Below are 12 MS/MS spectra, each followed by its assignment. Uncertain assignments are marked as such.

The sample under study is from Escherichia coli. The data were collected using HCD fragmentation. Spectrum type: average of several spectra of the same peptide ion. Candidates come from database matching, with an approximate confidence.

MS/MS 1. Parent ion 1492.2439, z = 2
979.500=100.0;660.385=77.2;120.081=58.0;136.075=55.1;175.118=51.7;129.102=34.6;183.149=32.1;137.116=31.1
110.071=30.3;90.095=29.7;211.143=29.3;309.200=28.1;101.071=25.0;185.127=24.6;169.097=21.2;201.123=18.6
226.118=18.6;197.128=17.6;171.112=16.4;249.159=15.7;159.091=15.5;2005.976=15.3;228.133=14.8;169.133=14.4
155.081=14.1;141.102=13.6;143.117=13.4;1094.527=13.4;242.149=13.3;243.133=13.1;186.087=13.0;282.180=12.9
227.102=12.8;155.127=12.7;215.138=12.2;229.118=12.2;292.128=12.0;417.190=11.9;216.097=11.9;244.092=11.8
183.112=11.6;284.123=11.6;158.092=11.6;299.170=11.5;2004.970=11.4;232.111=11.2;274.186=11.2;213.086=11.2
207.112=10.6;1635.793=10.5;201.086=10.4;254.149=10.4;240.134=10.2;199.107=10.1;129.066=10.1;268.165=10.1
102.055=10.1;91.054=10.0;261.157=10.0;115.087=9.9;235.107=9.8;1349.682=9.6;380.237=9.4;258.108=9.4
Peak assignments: 175.118 [y1] | 274.186 [y2] | 660.385 [y5] | 979.500 [y8] | 1094.527 [y9] | 1349.682 [y12] | 2004.970 [b18] | 158.092 [y1-NH3] | 417.190 [y3-NH3] | 249.159 [a2] | 244.092 [internal-AN[Deamidated]G] | 258.108 [internal-AAN[Deamidated]] | 299.170 [internal-QGL] | 101.071 [imm. Q] | 102.055 [imm. E] | 120.081 [imm. F] | 136.075 [imm. Y] | 2005.976 [b18 isotope]
Match: LYQGLEAFC[Carbamidomethyl]PLRADIAAN[Deamidated]GFDILC[Carbamidomethyl]VR
Confidence in the match: 60%
Competing matches: none found

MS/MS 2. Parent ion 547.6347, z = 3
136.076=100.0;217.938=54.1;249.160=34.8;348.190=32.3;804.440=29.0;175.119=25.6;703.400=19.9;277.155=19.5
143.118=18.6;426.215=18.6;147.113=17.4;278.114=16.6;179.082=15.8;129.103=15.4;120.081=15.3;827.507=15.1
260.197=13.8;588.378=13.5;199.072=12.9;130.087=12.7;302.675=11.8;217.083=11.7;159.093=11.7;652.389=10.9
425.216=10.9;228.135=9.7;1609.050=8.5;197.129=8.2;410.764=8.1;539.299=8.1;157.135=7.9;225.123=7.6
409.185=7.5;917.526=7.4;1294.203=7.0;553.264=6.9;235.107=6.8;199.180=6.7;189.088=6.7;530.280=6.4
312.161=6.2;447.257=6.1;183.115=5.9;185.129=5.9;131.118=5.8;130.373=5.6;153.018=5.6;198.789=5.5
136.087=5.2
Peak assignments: 147.113 [y1] | 260.197 [y2] | 588.378 [y5] | 703.400 [y6] | 804.440 [y7] | 917.526 [y8] | 277.155 [b2] | 348.190 [b3] | 447.257 [b4] | 129.103 [y1-H2O] | 130.087 [y1-NH3] | 249.160 [a2] | 189.088 [internal-TD-CO] | 199.072 [internal-TD-H2O] | 217.083 [internal-TD] | 228.135 [internal-NL] | 235.107 [internal-YA] | 278.114 [internal-YN] | 136.076 [imm. Y]
Match: LYAVYNLTDNLTLK
Confidence in the match: 99%
Competing matches: none found
Order taken from the database: L1-Y2, Y5-N6, N10-T12

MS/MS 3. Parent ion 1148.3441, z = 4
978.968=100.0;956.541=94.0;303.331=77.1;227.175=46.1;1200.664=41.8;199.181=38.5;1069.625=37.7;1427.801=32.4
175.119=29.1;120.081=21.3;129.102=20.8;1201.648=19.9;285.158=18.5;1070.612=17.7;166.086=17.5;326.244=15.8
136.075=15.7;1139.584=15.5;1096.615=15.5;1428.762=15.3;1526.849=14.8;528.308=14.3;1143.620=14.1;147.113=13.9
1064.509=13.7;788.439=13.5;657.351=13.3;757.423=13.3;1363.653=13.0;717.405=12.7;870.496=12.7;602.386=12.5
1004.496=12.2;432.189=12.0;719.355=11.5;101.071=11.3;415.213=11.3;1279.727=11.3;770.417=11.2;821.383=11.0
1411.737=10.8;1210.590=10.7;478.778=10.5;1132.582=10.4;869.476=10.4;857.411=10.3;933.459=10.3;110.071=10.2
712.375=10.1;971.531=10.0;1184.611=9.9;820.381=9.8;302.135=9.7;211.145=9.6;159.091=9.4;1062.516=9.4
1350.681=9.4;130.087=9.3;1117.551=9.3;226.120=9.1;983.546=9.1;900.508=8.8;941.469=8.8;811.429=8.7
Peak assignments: 147.113 [y1] | 602.386 [y5] | 717.405 [y6] | 788.439 [y7] | 956.541 [y9] | 478.778 [y9++] | 1069.625 [y10] | 227.175 [b2] | 326.244 [b3] | 757.423 [b8] | 870.496 [b9] | 129.102 [y1-H2O] | 130.087 [y1-NH3] | 1279.727 [y12-NH3] | 1350.681 [y25-NH3++] | 199.181 [a2] | 285.158 [internal-GGGI] | 101.071 [imm. Q] | 110.071 [imm. H] | 120.081 [imm. F] | 136.075 [imm. Y] | 1070.612 [y10 isotope]
Match: LLVM[Oxidation]GGGIIGLEM[Oxidation]GTVYHALGSQIDVVEM[Oxidation]FDQVIPAADKDIVK
Confidence in the match: 90%
Competing matches: none found
From protein: Dihydrolipoyl dehydrogenase (lpdA, P0A9P0); Order taken from the database: M4-I8, G10-V33, P35-A36, K39-V42

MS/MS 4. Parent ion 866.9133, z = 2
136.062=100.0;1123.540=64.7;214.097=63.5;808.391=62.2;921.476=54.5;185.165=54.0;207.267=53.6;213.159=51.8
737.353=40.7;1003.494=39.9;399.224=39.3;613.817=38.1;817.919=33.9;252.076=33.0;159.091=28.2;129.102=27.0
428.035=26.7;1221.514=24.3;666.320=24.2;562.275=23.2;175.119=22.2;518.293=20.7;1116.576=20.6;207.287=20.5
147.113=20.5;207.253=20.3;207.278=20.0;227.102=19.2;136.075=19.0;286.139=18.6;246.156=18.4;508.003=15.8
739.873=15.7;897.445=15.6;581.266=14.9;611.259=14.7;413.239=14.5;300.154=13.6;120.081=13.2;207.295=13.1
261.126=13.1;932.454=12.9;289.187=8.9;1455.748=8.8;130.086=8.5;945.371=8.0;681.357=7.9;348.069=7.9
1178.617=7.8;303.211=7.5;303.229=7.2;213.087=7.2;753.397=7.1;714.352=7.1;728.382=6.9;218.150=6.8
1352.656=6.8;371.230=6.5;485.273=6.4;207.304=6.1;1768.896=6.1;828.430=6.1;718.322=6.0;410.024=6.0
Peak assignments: 147.113 [y1] | 218.150 [y2] | 289.187 [y3] | 518.293 [y5] | 681.357 [y6] | 828.430 [y7] | 1221.514 [y10] | 611.259 [y10++] | 213.159 [b2] | 399.224 [b4] | 129.102 [y1-H2O] | 130.086 [y1-NH3] | 897.445 [y8-H3PO4] | 1123.540 [y10-H3PO4] | 562.275 [y10-H3PO4++] | 185.165 [a2] | 371.230 [a4] | 817.919 [precursor-H3PO4++] | 286.139 [internal-VAD] | 300.154 [internal-ADL] | 120.081 [imm. F] | 136.075 [imm. Y]
Match: LVADLPES[Phospho]FYTQAAK
Confidence in the match: 99%
Competing matches: none found
From protein: Probable acrylyl-CoA reductase AcuI (acuI, P26646); Order taken from the database: L1-V2, A3-D4, P6-S8, T11-Q12

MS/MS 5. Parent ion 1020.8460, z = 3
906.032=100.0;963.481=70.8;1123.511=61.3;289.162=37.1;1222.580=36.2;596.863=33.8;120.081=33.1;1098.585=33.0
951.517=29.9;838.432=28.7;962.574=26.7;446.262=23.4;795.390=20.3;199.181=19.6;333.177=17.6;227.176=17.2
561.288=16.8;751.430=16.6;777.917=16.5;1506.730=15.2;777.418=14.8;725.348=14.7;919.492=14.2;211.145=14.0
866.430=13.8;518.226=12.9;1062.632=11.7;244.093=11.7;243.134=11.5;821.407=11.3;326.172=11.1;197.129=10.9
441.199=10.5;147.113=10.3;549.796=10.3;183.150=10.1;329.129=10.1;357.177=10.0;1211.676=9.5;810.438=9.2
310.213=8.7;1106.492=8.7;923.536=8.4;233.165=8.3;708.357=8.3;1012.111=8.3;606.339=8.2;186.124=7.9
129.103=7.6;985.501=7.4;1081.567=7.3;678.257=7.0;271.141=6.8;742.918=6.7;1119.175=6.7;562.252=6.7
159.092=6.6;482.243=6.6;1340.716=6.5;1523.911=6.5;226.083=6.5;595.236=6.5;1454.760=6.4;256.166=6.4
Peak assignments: 147.113 [y1] | 333.177 [y3] | 446.262 [y4] | 561.288 [y5] | 708.357 [y6] | 795.390 [y7] | 866.430 [y8] | 963.481 [y9] | 482.243 [y9++] | 1123.511 [y10] | 1222.580 [y11] | 1506.730 [y14] | 211.145 [b2] | 725.348 [b7] | 838.432 [b8] | 951.517 [b9] | 1098.585 [b10] | 1211.676 [b11] | 1340.716 [b12] | 129.103 [y1-H2O] | 1106.492 [y10-NH3] | 821.407 [b8-NH3] | 1081.567 [b10-NH3] | 183.150 [a2] | 810.438 [a8] | 199.181 [internal-IL-CO] | 227.176 [internal-IL] | 243.134 [internal-IE] | 271.141 [internal-VGN] | 326.172 [internal-PLD] | 329.129 [internal-C[Carbamidomethyl]PA] | 441.199 [internal-PLDD] | 518.226 [internal-PASFD] | 120.081 [imm. F]
Match: LPLDDNGILFIEN[Deamidated]VGNLVC[Carbamidomethyl]PASFDLGEK
Confidence in the match: 75%
Competing matches: LPLDDNGILFIENVGN[Deamidated]LVC[Carbamidomethyl]PASFDLGEK, probability 20%
From protein: Hydrogenase maturation factor HypB (hypB, P0AAN3)

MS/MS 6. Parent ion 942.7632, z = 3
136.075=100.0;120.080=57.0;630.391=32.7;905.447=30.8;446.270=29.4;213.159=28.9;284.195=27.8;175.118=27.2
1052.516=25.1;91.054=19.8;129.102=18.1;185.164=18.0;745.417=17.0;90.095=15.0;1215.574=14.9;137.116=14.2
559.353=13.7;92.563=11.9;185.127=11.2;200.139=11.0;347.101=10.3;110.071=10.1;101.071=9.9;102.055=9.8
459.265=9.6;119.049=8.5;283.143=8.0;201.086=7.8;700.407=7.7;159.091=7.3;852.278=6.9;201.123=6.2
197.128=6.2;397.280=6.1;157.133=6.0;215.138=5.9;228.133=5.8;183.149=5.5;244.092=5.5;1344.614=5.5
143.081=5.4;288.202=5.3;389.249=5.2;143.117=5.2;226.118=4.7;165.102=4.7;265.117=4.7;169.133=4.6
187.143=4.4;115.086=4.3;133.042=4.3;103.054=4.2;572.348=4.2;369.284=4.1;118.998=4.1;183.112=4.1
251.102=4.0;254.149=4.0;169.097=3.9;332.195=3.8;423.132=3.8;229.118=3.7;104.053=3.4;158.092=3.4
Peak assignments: 175.118 [y1] | 288.202 [y2] | 389.249 [y3] | 446.270 [y4] | 559.353 [y5] | 630.391 [y6] | 745.417 [y7] | 905.447 [y8] | 1052.516 [y9] | 1215.574 [y10] | 1344.614 [y11] | 213.159 [b2] | 284.195 [b3] | 397.280 [b4] | 158.092 [y1-NH3] | 185.164 [a2] | 369.284 [a4] | 157.133 [internal-AL-CO] | 185.127 [internal-AL] | 187.143 [internal-TI-CO] | 197.128 [internal-TI-H2O] | 201.086 [internal-AE] | 215.138 [internal-TI] | 244.092 [internal-DQ] | 332.195 [internal-ALF] | 347.101 [internal-C[Carbamidomethyl]DA] | 423.132 [internal-FC[Carbamidomethyl]D] | 101.071 [imm. Q] | 102.055 [imm. E] | 120.080 [imm. F] | 133.042 [imm. C(cam)] | 136.075 [imm. Y]
Match: LVALFGCGDQEDYAEYFC[Carbamidomethyl]DALGTIR
Confidence in the match: 99%
Competing matches: none found
From protein: Flavodoxin 1 (fldA, P61949); Order taken from the database: L1-V2, F5-A14

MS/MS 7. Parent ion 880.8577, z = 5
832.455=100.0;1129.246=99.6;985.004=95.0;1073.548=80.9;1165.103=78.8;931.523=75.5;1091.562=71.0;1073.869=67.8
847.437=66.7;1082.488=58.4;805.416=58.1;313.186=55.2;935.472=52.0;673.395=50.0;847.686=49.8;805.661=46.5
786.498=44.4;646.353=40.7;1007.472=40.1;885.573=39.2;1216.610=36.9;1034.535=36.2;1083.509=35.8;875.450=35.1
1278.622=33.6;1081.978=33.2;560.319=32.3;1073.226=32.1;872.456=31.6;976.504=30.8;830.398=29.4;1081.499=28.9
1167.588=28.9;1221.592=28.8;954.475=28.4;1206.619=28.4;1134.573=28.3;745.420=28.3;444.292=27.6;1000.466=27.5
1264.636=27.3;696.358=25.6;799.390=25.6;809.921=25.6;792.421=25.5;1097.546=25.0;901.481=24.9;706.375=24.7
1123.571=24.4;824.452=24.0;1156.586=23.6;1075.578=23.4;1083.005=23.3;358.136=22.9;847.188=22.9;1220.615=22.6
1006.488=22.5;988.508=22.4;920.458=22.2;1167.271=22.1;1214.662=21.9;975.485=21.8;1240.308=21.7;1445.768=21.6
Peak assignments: 696.358 [y6] | 824.452 [y7] | 313.186 [y8+++] | 954.475 [y25+++] | 1073.548 [y28+++] | 1167.271 [y31+++] | 901.481 [b9] | 988.508 [b27+++] | 1073.869 [y28+++ isotope] | 1167.588 [y31+++ isotope]
Match: LVDNGAIAFIPAPFLHAVRDELVC[Carbamidomethyl]SQEN[Deamidated]GTVQIKGETVYK
Confidence in the match: 50%
Competing matches: LVDN[Deamidated]GAIAFIPAPFLHAVRDELVC[Carbamidomethyl]SQENGTVQIKGETVYK, probability 5%

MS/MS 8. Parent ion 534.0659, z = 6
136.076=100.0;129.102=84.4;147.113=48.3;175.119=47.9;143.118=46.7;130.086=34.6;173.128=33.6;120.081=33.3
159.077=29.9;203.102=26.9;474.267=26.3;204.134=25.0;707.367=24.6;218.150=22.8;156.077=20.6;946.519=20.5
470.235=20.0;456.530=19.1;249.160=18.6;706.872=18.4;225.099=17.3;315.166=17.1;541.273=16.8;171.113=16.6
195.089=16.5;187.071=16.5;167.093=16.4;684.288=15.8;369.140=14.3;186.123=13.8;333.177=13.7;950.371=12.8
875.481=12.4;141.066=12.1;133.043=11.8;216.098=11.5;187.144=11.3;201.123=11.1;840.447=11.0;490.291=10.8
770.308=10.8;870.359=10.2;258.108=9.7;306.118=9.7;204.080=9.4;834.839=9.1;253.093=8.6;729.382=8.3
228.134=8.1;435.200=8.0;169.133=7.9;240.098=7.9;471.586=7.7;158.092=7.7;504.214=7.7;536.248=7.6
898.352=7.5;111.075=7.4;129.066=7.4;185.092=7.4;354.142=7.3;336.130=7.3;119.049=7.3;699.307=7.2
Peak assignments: 147.113 [y1] | 204.134 [y2] | 333.177 [y3] | 167.093 [y3++] | 470.235 [y4] | 541.273 [y5] | 684.288 [y11++] | 456.530 [y11+++] | 834.839 [y14++] | 870.359 [y15++] | 950.371 [y16++] | 129.102 [y1-H2O] | 130.086 [y1-NH3] | 186.123 [y2-H2O] | 315.166 [y3-H2O] | 536.248 [b5-H2O] | 187.144 [a2] | 240.098 [internal-AEG-H2O] | 258.108 [internal-AEG] | 336.130 [internal-TN[Deamidated]H-H2O] | 354.142 [internal-TN[Deamidated]H] | 369.140 [internal-HC[Carbamidomethyl]A] | 133.043 [imm. C(cam)] | 136.076 [imm. Y]
Match: LTN[Deamidated]HSLYLYGHC[Carbamidomethyl]AEGDC[Carbamidomethyl]REDEHAHEGK
Confidence in the match: 90%
Competing matches: none found
From protein: Ferric uptake regulation protein (fur, P0A9A9); Order taken from the database: L1-H11, E14-D16, C17-H22

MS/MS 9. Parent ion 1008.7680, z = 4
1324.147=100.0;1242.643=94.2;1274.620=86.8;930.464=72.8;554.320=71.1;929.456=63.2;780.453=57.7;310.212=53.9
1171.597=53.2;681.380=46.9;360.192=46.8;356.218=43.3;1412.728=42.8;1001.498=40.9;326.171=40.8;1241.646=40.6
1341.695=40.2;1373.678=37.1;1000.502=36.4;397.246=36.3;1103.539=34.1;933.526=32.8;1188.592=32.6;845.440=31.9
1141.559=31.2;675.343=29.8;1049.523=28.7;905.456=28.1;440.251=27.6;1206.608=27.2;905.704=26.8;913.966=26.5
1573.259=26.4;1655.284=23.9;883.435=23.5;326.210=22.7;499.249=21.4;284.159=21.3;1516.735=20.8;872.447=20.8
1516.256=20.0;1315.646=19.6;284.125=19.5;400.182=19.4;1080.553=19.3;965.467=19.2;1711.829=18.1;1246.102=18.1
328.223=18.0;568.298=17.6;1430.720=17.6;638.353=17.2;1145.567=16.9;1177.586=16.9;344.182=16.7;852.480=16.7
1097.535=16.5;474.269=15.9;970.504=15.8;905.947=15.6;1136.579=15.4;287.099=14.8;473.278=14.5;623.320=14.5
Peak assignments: 474.269 [y4] | 933.526 [y8] | 1177.586 [y10] | 845.440 [y14++] | 913.966 [y15++] | 970.504 [y16++] | 1080.553 [y18++] | 1188.592 [y20++] | 1246.102 [y21++] | 1274.620 [y22++] | 1324.147 [y23++] | 1373.678 [y24++] | 1573.259 [y28++] | 1103.539 [y29+++] | 1206.608 [y32+++] | 328.223 [b3] | 905.456 [y15-NH3++] | 1315.646 [y23-NH3++] | 310.212 [b3-H2O] | 397.246 [b4-H2O] | 284.159 [internal-SPV] | 287.099 [internal-N[Deamidated]GN] | 400.182 [internal-N[Deamidated]GNL] | 473.278 [internal-PVLY] | 905.947 [y15-NH3++ isotope]
Match: LLTSPVLYN[Deamidated]GNLVVGDSEGYLHWINVEDGRFVAQQK
Confidence in the match: 65%
Competing matches: LLTSPVLYNGN[Deamidated]LVVGDSEGYLHWINVEDGRFVAQQK, probability 25%
From protein: Outer membrane protein assembly factor BamB (bamB, P77774)

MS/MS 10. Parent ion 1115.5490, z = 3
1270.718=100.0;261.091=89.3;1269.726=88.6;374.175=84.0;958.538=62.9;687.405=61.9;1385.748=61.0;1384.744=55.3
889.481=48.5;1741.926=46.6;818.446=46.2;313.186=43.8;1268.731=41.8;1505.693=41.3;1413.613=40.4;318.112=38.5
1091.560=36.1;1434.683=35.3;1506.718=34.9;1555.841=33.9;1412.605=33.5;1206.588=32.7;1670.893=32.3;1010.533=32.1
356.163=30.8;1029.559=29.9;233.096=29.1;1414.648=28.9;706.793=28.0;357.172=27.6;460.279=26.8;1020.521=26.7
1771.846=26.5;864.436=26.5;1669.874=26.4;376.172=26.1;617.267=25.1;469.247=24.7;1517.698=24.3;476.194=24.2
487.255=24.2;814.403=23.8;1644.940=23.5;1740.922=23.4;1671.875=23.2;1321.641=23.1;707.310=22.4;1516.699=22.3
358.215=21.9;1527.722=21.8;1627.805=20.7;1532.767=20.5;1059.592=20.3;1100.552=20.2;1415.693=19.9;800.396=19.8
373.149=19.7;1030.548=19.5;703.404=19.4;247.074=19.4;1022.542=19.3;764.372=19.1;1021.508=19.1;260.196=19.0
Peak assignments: 260.196 [y2] | 460.279 [y4] | 687.405 [y7] | 818.446 [y8] | 889.481 [y9] | 1020.521 [y10] | 1091.560 [y11] | 1206.588 [y12] | 1434.683 [y14] | 1505.693 [y15] | 247.074 [b2] | 318.112 [b3] | 617.267 [b5] | 1627.805 [b15] | 814.403 [b15++] | 1021.508 [y20-NH3++] | 356.163 [internal-SGPN] | 357.172 [internal-GAVE] | 373.149 [internal-DAW] | 1506.718 [y15 isotope]
Match: MDAWLSGPNAN[Deamidated]KIEVVIANNDAMAMGAVEALK
Confidence in the match: 45%
Competing matches: MDAWLSGPN[Deamidated]ANKIEVVIANNDAMAMGAVEALK, probability 35%; MDAWLSGPNANKIEVVIANN[Deamidated]DAMAMGAVEALK, probability 5%
From protein: D-galactose/methyl-galactoside binding periplasmic protein MglB (mglB, P0AEE5)

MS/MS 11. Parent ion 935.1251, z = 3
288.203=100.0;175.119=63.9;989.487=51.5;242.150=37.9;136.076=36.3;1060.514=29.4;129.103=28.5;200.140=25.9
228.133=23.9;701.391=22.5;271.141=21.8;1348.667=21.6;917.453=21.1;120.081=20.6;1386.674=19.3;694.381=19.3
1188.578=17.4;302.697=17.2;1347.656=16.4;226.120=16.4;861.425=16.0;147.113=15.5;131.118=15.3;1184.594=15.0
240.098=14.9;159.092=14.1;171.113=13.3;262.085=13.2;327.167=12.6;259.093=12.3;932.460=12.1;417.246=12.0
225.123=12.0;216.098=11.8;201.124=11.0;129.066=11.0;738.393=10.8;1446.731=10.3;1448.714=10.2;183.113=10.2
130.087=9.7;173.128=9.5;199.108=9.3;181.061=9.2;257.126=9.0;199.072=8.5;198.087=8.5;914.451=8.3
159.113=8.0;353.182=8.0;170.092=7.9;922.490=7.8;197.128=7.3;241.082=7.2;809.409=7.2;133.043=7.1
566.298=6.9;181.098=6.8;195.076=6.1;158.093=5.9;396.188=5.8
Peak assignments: 175.119 [y1] | 288.203 [y2] | 566.298 [y4] | 694.381 [y5] | 809.409 [y6] | 922.490 [y7] | 1184.594 [y9] | 1347.656 [y10] | 1446.731 [y11] | 242.150 [b2] | 158.093 [y1-NH3] | 225.123 [b2-NH3] | 120.081 [imm. F] | 136.076 [imm. Y] | 1348.667 [y10 isotope]
Match: LQM[Oxidation]QQLQQN[Deamidated]N[Deamidated]IVYFDLDKYDIR
Confidence in the match: 90%
Competing matches: none found
From protein: Peptidoglycan-associated lipoprotein (pal, P0A912); Order taken from the database: L1-Q2, M3-I11, F14-D15, Y19-D20

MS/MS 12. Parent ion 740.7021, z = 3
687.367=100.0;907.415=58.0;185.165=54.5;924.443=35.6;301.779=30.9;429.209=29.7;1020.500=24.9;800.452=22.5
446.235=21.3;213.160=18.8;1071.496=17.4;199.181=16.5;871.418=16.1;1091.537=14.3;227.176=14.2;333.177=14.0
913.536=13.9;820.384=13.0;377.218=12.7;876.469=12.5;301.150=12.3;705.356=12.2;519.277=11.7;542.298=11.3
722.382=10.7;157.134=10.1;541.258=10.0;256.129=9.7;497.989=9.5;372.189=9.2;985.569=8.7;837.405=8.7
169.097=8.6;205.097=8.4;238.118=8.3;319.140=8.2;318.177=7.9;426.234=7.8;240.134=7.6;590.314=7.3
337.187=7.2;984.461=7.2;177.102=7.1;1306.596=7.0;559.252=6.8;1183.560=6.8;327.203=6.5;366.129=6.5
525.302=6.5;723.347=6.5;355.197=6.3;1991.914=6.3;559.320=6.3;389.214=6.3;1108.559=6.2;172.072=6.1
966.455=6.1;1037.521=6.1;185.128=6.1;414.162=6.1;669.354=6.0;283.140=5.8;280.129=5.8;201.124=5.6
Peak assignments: 333.177 [y3] | 519.277 [y5] | 590.314 [y6] | 687.367 [y7] | 800.452 [y8] | 913.536 [y9] | 227.176 [b2] | 669.354 [y7-H2O] | 199.181 [a2] | 238.118 [internal-PAS-H2O] | 256.129 [internal-PAS] | 355.197 [internal-PASV] | 426.234 [internal-PASVA] | 541.258 [internal-PASVAD]
Match: LLVDN[Deamidated]N[Deamidated]SEGEYAIIPASVADK
Confidence in the match: 90%
Competing matches: none found
From protein: Uncharacterized protein YaiL (yaiL, P51024); Order taken from the database: V3-A12, S17-V18, A19-K21